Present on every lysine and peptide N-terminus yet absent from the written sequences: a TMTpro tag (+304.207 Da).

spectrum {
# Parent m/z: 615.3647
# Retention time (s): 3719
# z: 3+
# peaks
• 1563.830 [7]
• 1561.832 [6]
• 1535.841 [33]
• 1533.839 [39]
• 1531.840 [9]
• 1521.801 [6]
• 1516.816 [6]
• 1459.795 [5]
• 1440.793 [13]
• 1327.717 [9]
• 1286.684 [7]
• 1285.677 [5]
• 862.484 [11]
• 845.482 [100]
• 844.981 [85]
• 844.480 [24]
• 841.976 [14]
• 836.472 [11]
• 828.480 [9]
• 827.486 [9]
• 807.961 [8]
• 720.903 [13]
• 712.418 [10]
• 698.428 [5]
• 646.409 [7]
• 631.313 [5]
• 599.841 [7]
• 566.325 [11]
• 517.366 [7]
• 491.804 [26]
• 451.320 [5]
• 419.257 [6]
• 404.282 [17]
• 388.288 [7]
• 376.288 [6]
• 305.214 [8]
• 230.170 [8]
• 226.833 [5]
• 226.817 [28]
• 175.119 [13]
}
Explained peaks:
  175.119 y1
  305.214 cleaved tag
  376.288 a1
  404.282 b1
  491.804 y5 2+
  517.366 b2
  599.841 y7 2+
  646.409 b3
  712.418 b7 2+
  720.903 y9 2+
  844.480 b5-H2O
  862.484 b5
  1327.717 y8
  1440.793 y9
Proposed peptide: VIETDEKVFR
Posterior probability: 0.99
PTMs: only the fixed ones; Molecular formula: C71[13C]14H140N16[15N]4O24; Monoisotopic mass: 1843.0700 Da; Matched intensity: 28%; Cleavages seen: 6 of 9; Measured neutral mass: 1843.072 Da

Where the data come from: The peptides come from proteins digested with trypsin. The peptides were measured on Orbitrap Fusion Lumos.